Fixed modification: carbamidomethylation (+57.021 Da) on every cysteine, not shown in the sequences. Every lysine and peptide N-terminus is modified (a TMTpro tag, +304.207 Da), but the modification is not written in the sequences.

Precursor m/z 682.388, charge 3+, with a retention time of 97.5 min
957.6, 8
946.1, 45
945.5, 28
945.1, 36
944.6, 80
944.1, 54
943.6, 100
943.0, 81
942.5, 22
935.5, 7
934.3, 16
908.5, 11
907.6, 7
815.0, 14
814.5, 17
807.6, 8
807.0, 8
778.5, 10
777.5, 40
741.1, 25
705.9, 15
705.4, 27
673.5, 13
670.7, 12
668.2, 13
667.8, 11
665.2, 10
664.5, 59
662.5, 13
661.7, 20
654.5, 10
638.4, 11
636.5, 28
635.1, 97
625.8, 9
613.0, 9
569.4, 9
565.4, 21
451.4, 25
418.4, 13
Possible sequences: {"LFPDTPLALDANK with a sodium ion in place of a proton (+21.982 Da) (unlocalised)": "90%"}
From protein: Interleukin enhancer-binding factor 3 (ILF3, Q12906); Species: Homo sapiens; Precursor neutral mass: 2044.142 Da
Peaks accounted for:
418.4  b1+
451.4  y1+
565.4  y2+ or b2+
635.1  y9++
636.5  y3+
705.4  b10++
741.1  y11++ or b11++
777.5  b4+
778.5  b4+ 13C
814.5  y12++
957.6  y6+

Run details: The sample comes from Homo sapiens. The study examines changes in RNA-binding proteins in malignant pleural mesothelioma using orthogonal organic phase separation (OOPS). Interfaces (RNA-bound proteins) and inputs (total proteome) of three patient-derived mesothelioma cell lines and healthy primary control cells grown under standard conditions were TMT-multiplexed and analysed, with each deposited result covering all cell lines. Recorded for this sample: material: cultured cells; extract: OOPS interface (RNA-bound proteins); mixed conditions: mesothelioma patient-derived cell lines 7T, 8T, 13T and healthy primary control cells. Digestion was done with trypsin. Run on Orbitrap Fusion Lumos, fragmented with CID. Fragment tolerance: 0.5 m/z.